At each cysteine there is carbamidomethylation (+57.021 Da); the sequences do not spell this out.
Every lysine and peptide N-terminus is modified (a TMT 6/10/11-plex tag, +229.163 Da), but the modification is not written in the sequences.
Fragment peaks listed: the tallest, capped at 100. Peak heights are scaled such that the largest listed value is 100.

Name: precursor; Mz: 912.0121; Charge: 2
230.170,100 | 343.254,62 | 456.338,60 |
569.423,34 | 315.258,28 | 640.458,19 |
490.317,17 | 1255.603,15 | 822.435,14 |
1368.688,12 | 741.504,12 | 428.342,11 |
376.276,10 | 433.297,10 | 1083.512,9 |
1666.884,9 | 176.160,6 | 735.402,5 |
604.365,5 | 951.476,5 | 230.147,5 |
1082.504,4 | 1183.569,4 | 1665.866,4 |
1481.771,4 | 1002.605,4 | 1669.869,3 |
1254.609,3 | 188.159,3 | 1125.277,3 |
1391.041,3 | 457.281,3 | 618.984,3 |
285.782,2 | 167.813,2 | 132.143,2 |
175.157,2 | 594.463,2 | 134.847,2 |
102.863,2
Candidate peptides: {"LLLATMESMNGGK": "firm"}
Modified residues: only the fixed ones | Calculated mass: 1822.0098 Da | Cleavages seen: 12 of 12 | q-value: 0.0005 | Organism: Homo sapiens | Precursor neutral mass: 1822.010 Da
Peaks accounted for: {"230.17": "intact tag", "343.25": "b1", "456.34": "b2", "569.42": "b3", "315.26": "a1", "640.46": "b4", "490.32": "y3", "822.44": "y6", "741.50": "b5", "428.34": "a2", "376.28": "y1", "433.30": "y2", "735.40": "y5", "604.37": "y4", "951.48": "y7", "1183.57": "y9", "1254.61": "y10"}

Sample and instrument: Sample origin: Homo sapiens. Sample conditions: material: lysate mix of HEK293, K-562, HepG2 cells and placenta; method: kinobeads pull-down, TMT labelled. Enzyme used for proteolysis: trypsin.